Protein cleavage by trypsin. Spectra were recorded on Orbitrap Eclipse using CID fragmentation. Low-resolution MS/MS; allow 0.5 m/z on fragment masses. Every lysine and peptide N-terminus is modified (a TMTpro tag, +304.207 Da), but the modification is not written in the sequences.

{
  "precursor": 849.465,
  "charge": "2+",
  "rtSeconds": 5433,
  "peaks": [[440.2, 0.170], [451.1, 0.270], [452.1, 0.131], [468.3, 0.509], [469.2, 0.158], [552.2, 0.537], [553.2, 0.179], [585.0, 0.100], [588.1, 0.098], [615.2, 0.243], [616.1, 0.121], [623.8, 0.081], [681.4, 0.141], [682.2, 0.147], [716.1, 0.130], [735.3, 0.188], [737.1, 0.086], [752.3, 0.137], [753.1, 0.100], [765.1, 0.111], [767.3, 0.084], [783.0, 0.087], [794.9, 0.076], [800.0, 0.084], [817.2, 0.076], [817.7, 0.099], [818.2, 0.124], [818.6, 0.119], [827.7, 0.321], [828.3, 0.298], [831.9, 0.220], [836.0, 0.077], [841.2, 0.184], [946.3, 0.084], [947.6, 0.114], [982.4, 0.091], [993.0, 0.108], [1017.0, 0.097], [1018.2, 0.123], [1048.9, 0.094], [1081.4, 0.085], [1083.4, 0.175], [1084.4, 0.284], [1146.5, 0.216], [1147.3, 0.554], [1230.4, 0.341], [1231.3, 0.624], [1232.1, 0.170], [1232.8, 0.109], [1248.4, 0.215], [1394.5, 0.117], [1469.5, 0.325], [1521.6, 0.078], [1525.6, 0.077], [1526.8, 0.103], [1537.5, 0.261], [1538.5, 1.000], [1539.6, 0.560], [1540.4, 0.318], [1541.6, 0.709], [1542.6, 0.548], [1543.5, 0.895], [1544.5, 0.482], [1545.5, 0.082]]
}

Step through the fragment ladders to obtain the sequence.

The precursor sits at m/z 849.465 with charge 2+, so the neutral mass is 1696.915 Da.

y fragments, read from the C-terminus, starting with one water and one proton (19.018):
y1 451.1: +432.1 = K(+304.21)
y2 552.2: +101.1 = T
y3 681.4: +129.2 = E
y4 752.3: +70.9 = A
y6 982.4: +230.1 = a mass that would fit D + D, or E + T, or M + V
y7 1083.4: +101.0 = T
y8 1230.4: +147.0 = F
MH+ minus the last y ion: 467.5 = Y with the terminal +304.21

Stepping through the b ions from the N-terminus, beginning from a proton (1.007):
b1 468.3: +467.3 = Y with the terminal +304.21
b2 615.2: +146.9 = F
b3 716.1: +100.9 = T
b5 946.3: +230.2 = a mass that would fit D + D, or E + T, or M + V
b7 1146.5: +200.2 = a mass that would fit A + E, or C + P, or L/I + S, or T + V
From the final b ion to the whole peptide (MH+ minus water): 533.4 = a mass that would fit K(+304.21) + T

These singly charged ions give only part of the sequence: YFT[230.2]AETK.

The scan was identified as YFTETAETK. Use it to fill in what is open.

230.2 = ET (calculated 230.090)
Its calculated mass is 1696.917 Da, and the precursor gives 1696.915.

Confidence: 0.99
Assignments:
| m/z | ion |
|---|---|
| 440.2 | a1 |
| 451.1 | y1 |
| 468.3 | b1 |
| 469.2 | b1+i |
| 552.2 | y2 |
| 553.2 | y2+i |
| 615.2 | b2 |
| 616.1 | b2+i |
| 681.4 | y3 |
| 716.1 | b3 |
| 735.3 | y4-NH3 |
| 752.3 | y4 |
| 817.2 | a4 |
| 946.3 | b5 |
| 982.4 | y6 |
| 1083.4 | y7 |
| 1146.5 | b7 |
| 1230.4 | y8 |